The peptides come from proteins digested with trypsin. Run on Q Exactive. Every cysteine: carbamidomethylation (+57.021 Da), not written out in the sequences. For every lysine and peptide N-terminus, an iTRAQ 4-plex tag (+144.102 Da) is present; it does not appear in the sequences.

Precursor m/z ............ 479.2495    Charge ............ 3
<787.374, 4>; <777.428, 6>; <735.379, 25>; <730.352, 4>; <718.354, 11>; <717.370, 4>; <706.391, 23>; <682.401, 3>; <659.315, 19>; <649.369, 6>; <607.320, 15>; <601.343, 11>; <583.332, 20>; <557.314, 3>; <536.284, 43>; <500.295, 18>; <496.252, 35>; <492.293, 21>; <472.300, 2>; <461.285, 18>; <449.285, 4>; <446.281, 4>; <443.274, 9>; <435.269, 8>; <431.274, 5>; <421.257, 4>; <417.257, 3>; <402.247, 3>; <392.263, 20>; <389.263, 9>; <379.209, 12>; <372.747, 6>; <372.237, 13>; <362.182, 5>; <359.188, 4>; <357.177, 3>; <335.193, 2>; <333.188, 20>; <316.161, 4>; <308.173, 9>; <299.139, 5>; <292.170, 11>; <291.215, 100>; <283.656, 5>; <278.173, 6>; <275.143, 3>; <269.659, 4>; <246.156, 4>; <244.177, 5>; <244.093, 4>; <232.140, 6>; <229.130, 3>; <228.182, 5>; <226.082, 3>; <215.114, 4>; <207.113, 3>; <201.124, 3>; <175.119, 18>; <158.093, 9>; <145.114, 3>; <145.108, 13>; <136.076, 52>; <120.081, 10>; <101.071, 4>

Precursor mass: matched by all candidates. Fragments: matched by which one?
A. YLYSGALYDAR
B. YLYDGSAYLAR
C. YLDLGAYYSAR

C: YLDLGAYYSAR. Matched fragment ions of the b and y series: 4 for A, 4 for B and 13 for C.

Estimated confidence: almost certain, 99%
Identified fragments:
  136.076 imm(Y)
  536.284 b3+
  496.252 y4+
  706.391 b5+
  333.188 y3+
  659.315 y5+
  175.119 y1+
  145.108 cleaved tag
  308.173 b1+
  158.093 y1-NH3+
  777.428 b6+
  649.369 b4+
  787.374 y7+
  730.352 y6+
  421.257 b2+
  316.161 y3-NH3+
  246.156 y2+
  229.130 y2-NH3+
  357.177 internal DLGA